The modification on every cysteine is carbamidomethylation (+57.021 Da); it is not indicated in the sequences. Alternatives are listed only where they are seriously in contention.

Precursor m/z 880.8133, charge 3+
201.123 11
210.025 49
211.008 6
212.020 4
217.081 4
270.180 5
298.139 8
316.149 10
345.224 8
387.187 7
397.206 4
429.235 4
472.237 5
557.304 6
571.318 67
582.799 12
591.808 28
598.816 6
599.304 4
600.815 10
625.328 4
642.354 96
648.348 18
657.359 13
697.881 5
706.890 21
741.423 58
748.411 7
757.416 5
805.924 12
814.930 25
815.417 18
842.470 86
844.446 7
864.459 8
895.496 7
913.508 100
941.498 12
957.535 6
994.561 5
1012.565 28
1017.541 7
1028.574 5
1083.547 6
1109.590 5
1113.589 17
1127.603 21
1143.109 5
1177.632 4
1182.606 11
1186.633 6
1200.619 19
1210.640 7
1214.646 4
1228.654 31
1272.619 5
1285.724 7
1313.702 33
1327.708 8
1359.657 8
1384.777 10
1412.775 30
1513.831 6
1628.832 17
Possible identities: {"VGLSDEALRATSLVTDVATVAPEVAR": "99%"}
PTMs: none
Calculated monoisotopic mass: 2639.4130 Da
Error: +1.9 ppm
Share of listed intensity explained: 84%
Cleavages seen: 15 of 25
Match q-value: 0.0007
Protein's organism: Trypanosoma cruzi
Precursor neutral mass: 2639.418 Da
Peak identities:
201.123	internal LS
217.081	internal TD
270.180	b3
298.139	internal APE
316.149	internal LSD
345.224	y3
387.187	internal TDVA
397.206	internal VAPE
429.235	internal LVTD
472.237	b5
557.304	b11^2
571.318	y5
591.808	b12-18^2
600.815	b12^2
625.328	y6-17
642.354	y6
648.348	b13-18^2
657.359	b13^2
697.881	b14-18^2
706.890	b14^2
741.423	y7
748.411	b15-18^2
757.416	b15^2
805.924	b16-18^2
814.930	b16^2
842.470	y8
864.459	b17^2
895.496	y9-18
913.508	y9
941.498	b9
994.561	y10-18
1012.565	y10
1109.590	y11-18
1113.589	b11
1127.603	y11
1182.606	b12-18
1200.619	b12
1210.640	y12-18
1228.654	y12
1313.702	b13
1327.708	y13
1384.777	a14
1412.775	b14
1513.831	b15
1628.832	b16

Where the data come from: Species in the dataset: Leishmania tarentolae and Trypanosoma cruzi cruzi. Protein cleavage by trypsin. Spectra were acquired on Q Exactive.